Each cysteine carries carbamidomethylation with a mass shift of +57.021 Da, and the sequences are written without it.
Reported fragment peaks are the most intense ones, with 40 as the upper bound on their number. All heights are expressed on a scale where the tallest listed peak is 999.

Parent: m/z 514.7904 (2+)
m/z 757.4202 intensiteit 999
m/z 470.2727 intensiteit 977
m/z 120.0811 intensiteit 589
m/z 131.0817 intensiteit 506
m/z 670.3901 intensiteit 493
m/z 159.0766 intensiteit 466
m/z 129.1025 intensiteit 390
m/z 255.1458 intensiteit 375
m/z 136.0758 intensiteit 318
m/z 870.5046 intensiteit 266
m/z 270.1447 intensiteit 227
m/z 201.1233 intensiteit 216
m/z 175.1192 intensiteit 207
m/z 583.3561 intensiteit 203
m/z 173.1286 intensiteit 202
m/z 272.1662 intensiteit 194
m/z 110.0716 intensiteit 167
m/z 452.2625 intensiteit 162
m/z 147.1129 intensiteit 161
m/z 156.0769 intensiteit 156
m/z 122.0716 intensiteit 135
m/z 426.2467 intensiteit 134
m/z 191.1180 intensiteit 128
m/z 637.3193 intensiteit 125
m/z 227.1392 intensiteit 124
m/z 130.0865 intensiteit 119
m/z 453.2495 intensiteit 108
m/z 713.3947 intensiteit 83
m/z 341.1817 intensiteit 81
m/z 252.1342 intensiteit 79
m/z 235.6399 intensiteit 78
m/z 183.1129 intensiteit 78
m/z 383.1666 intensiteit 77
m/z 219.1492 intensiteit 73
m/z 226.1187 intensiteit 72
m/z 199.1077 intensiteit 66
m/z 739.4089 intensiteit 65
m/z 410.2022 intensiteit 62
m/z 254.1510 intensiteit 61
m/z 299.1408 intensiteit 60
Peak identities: 131.0817 [a2+] | 159.0766 [b2+] | 173.1286 [LS-CO internal] | 175.1192 [y1+] | 183.1129 [LS-H2O internal] | 199.1077 [PT internal] | 201.1233 [LS internal] | 254.1510 [b3-H2O+] | 255.1458 [y2-NH3+] | 341.1817 [b4-H2O+] | 452.2625 [y4-H2O+] | 453.2495 [y4-NH3+] | 470.2727 [y4+] | 583.3561 [y5+] | 670.3901 [y6+] | 870.5046 [y8+]
Possible identities:
1. SALSSLPTPR, probability 99%
Modified residues: none
Molecular formula: C44H77N13O15
Theoretical neutral mass: 1027.5662 Da
Error: +0.0 ppm
Matched intensity: 49%
Bond coverage: 5 of 9
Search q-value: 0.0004
Order not shown by the fragments: S1-A2, L3-S4, P7-P9

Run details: Species listed for the study: Spodoptera frugiperda and Trichoplusia ni. Recorded for this sample: strain: Sf21; material: cells; extract: tryptic peptides, high pH reversed-phase prefractionated; method: MaxQuant Andromeda peak list, HCD FTMS. Protease for the digest: trypsin. The software merged each recognised isotope cluster into one peak at charge 1.